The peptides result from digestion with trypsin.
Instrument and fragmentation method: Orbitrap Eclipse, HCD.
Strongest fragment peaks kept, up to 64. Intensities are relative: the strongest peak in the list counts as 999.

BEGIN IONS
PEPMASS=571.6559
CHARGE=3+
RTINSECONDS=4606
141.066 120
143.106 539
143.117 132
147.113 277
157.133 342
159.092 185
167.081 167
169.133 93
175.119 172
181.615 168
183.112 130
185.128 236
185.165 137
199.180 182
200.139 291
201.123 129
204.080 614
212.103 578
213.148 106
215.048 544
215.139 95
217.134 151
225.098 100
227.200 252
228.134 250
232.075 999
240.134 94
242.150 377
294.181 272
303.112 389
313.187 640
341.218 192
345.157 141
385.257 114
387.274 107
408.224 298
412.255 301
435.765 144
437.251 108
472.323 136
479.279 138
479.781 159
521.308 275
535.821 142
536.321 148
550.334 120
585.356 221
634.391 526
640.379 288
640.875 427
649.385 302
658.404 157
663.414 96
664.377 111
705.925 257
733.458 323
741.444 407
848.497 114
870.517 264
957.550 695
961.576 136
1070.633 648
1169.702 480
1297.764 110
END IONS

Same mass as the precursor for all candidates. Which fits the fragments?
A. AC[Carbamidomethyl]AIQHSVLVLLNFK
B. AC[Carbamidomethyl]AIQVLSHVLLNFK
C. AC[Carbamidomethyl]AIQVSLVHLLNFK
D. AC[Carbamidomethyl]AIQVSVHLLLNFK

Selected: B, AC[Carbamidomethyl]AIQVLSHVLLNFK.

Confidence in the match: high
Annotated peaks: 147.113 [y1], 157.133 [AI-CO internal], 183.112 [LS-H2O internal], 185.128 [AI internal], 200.139 [QV-CO internal], 201.123 [LS internal], 204.080 [a2], 225.098 [SH internal], 228.134 [QV internal], 232.075 [b2], 242.150 [IQ internal], 294.181 [y2], 303.112 [b3], 313.187 [AIQ internal], 341.218 [IQV internal], 345.157 [C[Carbamidomethyl]AI internal], 408.224 [y3], 412.255 [AIQV internal], 435.765 [y7^2], 437.251 [VLSH internal], 479.279 [y8^2], 479.781 [y8^2+i], 521.308 [y4], 535.821 [y9^2], 536.321 [y9^2+i], 585.356 [y10^2], 634.391 [y5], 640.379 [y11-H2O^2], 640.875 [y11-NH3^2], 649.385 [y11^2], 705.925 [y12^2], 733.458 [y6], 741.444 [y13^2], 870.517 [y7], 957.550 [y8], 1070.633 [y9], 1169.702 [y10], 1297.764 [y11]